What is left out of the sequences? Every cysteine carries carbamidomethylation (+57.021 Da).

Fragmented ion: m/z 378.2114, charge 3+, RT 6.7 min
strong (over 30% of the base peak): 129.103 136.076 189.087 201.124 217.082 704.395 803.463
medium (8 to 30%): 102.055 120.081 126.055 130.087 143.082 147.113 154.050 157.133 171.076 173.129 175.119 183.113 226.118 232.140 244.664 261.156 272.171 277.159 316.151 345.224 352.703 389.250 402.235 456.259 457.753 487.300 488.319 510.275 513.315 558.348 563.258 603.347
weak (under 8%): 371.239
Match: ISEVTDVKNK
Probability: 0.99
Formula: C48H85N13O18
Theoretical neutral mass: 1131.6136 Da
Error: -1.0 ppm
Intensity explained: 47%
Bond coverage: 9 of 9
Source protein: Tektin-5 (TEKT5, Q96M29)
Organism: Homo sapiens
Neutral mass: 1131.612 Da
Stretches of unproven order: none
What each peak is:
mz,ion
129.10,y_1-H2O
704.40,y_6
201.12,b_2
803.46,y_7
261.16,y_2
488.32,y_4
173.13,a_2
389.25,y_3
603.35,y_5
316.15,int(SEV)
183.11,b_2-H2O
510.28,y_9 2+
147.11,y_1
244.66,y_4 2+
102.06,imm. E
402.24,y_7 2+
130.09,y_1-NH3
457.75,y_8-H2O 2+
352.70,y_6 2+
371.24,y_3-H2O

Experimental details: The sample was sourced from Homo sapiens. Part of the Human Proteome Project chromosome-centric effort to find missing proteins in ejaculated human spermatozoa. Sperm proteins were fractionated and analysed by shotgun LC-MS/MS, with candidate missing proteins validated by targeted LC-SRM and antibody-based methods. The sample: material: ejaculated spermatozoa. Peptides were produced with trypsin as the protease. Fragmentation: HCD.